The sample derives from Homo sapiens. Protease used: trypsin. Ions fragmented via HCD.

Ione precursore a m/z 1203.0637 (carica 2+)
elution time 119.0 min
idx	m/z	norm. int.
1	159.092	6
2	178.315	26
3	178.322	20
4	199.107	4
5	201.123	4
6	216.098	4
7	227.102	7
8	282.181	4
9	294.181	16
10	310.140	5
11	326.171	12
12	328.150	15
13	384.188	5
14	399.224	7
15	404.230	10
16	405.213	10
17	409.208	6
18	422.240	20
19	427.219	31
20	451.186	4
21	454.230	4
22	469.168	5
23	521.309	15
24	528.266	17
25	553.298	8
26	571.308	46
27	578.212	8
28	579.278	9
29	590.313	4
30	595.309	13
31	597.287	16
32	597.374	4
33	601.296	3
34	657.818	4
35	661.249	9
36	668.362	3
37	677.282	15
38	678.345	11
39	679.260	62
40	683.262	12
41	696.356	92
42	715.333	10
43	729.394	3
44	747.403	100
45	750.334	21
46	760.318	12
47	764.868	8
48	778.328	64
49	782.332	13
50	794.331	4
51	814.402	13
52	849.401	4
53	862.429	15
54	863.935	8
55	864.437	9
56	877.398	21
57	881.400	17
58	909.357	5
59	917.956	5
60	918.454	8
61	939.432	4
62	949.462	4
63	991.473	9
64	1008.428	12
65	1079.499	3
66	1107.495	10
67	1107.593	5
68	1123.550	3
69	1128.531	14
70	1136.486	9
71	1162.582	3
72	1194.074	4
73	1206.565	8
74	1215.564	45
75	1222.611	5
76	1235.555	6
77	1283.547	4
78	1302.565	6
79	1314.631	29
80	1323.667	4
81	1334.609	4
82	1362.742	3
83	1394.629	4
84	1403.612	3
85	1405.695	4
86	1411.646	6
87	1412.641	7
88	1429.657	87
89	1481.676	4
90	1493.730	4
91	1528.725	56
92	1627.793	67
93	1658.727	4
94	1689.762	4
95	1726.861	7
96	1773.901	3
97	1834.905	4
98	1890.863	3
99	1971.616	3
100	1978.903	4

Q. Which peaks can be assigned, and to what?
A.
mz,ion
294.18,y2+
422.24,y3+
521.31,y4+
747.40,y6+
862.43,y7+
991.47,y8+
1128.53,y9+
1215.56,y10+
1314.63,y11+
657.82,y11++
1429.66,y12+
715.33,y12++
1528.73,y13+
764.87,y13++
1627.79,y14+
814.40,y14++
1726.86,y15+
863.94,y15++
939.43,y16++
1978.90,y17+
199.11,b2+
328.15,b3+
427.22,b4+
528.27,b5+
679.26,b6+
778.33,b7+
877.40,b8+
1658.73,b15+
404.23,y3-H2O+
405.21,y3-NH3+
729.39,y6-H2O+
1411.65,y12-H2O+
1412.64,y12-NH3+
310.14,b3-H2O+
409.21,b4-H2O+
661.25,b6-H2O+
760.32,b7-H2O+
399.22,a4+
750.33,a7+
849.40,a8+
201.12,VT internal
227.10,PE internal
326.17,PEV internal
451.19,VTC[Trioxidation]V internal
454.23,PEVQ internal
469.17,SHED internal
578.21,PEVTC[Trioxidation] internal
601.30,PEVQF internal
677.28,PEVTC[Trioxidation]V internal
864.44,y15++ isotope

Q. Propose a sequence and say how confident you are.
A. TPEVTC[Trioxidation]VVVDVSHEDPEVQFK (90%)

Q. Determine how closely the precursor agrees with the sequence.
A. Theoretical m/z = 1203.0625, thus error = +1.0 ppm.